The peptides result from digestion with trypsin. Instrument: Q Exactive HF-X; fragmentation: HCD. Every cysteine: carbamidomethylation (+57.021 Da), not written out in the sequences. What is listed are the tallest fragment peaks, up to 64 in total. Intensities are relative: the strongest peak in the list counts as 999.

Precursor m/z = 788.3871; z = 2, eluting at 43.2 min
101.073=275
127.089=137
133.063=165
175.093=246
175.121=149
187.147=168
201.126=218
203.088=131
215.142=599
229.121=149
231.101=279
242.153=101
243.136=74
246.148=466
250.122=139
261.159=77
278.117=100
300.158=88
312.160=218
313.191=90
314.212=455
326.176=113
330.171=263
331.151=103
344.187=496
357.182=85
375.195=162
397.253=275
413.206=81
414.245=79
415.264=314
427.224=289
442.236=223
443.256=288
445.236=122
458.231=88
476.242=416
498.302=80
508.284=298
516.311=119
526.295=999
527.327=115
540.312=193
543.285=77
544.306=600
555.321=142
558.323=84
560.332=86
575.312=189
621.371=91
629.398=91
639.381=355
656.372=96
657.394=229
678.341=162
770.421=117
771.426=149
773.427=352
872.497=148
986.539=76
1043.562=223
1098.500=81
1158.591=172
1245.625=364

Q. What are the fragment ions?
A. y1 175.12, y6 773.43, y7 872.50, y8 986.54, y9 1043.56, y10 1158.59, y11 1245.63, b2 203.09, b3 331.15, y12-H2O++ 678.34, a2 175.09, imm Q 101.07

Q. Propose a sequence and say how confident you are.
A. AMQSDGNVDLEQLR, probability 99%

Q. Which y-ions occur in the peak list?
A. y1, y6, y7, y8, y9, y10 and y11.

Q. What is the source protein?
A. Putative helicase DnaB chromosome replication initiation and membrane attachment protein (BTBSAS_10210, A0A2X0QC69, Brochothrix thermosphacta), residues 252 to 265 (not unique: other genes encoding it, 1).

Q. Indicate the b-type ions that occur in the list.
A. b2 and b3.

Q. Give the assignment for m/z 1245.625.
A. For m/z 1245.625, the assignment is y11: the last 11 residues (SDGNVDLEQLR), charge 1+.